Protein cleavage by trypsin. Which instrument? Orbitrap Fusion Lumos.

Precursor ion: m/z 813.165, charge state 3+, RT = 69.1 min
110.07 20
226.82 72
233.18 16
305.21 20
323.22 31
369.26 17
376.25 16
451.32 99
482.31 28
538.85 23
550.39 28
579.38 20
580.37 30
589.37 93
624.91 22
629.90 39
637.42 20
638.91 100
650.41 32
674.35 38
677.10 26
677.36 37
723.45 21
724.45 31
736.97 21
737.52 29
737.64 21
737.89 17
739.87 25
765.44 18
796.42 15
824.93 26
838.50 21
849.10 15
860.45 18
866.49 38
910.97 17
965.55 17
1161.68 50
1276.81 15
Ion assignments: 451.32 (y1 +K[+304.2071]), 579.38 (y2 +Q), 650.41 (y3 +A), 765.44 (y4 +D), 866.49 (y5 +T), 965.55 (y6 +V), 1161.68 (y8 +PV), 737.52 (b1 +[+304.2071]-K[+304.2071]), 369.26 (b1++), 482.31 (b3++ +PE), 538.85 (b4++ +I), 589.37 (b5++ +T), 1276.81 (b6 +V), 638.91 (b6++), 736.97 (b8++ +PV), 580.37 (b5-H2O++), 629.90 (b6-H2O++), 305.21 (intact tag)
Suggested sequence: [+304.2071]-K[+304.2071]PEITVPVVTDAQK[+304.2071]
Match probability: 0.99
Alternatives: none close
Mods: a TMTpro tag on the N-terminus, a TMTpro tag on K1 and a TMTpro tag on K14; Formula: C92[13C]21H192N20[15N]6O31; Calculated monoisotopic mass: 2436.4773 Da; Precursor neutral mass: 2436.473 Da